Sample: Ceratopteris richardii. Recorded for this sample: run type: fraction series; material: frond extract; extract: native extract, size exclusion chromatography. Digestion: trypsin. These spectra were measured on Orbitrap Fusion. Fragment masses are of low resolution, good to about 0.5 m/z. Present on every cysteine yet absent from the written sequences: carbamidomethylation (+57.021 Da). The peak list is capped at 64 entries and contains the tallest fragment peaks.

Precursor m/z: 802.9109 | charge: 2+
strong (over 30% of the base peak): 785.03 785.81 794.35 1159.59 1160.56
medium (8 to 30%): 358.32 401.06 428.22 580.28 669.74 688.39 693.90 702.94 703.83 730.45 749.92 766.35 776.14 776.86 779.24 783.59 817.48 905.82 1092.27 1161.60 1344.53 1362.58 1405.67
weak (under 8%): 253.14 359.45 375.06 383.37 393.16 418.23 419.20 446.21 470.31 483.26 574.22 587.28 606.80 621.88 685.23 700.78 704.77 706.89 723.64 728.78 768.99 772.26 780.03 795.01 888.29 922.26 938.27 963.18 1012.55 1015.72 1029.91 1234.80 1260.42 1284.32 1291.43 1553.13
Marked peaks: 730.45 is y8, 817.48 is y9 +S, 1159.59 is y13, 580.28 is y13^2, 702.94 is y16^2 +SGT, 446.21 is b5, 693.90 is y16-18^2, 428.22 is b5-18, 418.23 is a5, 794.35 is prec-18^2, 1160.56 is y13 iso1
Candidate: SISGTPSSASASSLGAPK, high
Modifications: none
Molecular formula: C66H113N19O27
Calculated monoisotopic mass: 1603.8053 Da
Explained intensity: 31%
Backbone bonds with an ion: 4 of 17
From protein: LysM domain-containing protein (KP509_16G001600, A0A8T2SW79)
Protein's organism: Ceratopteris richardii
Neutral mass: 1603.807 Da
Order not fixed by the main ion series: S1-I2, S3-T5, P6-A9, A11-K18